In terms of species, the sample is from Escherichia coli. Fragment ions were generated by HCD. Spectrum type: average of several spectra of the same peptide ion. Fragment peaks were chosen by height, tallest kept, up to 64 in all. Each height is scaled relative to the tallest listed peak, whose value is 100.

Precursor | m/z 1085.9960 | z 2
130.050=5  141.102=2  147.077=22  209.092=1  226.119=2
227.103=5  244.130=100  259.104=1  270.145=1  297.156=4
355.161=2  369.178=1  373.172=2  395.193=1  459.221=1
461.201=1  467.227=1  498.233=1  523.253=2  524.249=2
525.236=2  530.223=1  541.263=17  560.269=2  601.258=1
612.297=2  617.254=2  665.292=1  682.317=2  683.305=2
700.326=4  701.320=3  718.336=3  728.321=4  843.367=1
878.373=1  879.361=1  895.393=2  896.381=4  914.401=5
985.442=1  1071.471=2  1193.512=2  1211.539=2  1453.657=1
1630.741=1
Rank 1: TTSGNVSAPAQSTQDNAPAEPQ (90%)
Elemental formula: C87H139N27O38; Theoretical neutral mass: 2169.9774 Da; Order not shown by the fragments: T1-N5, S7-A8, P9-N16, P18-A19
Matched peaks: 130.050: y1-17, 147.077: y1, 226.119: y2-18, 227.103: y2-17, 244.130: y2, 259.104: int SGN, 297.156: int PAQ, 355.161: y3-18, 369.178: int APAE, 373.172: y3, 395.193: int PAEP, 461.201: b5, 523.253: y5-18, 541.263: y5, 560.269: b6, 612.297: y6, 700.326: b8-18, 701.320: b8-18+i, 718.336: b8, 1453.657: y14, 1630.741: b17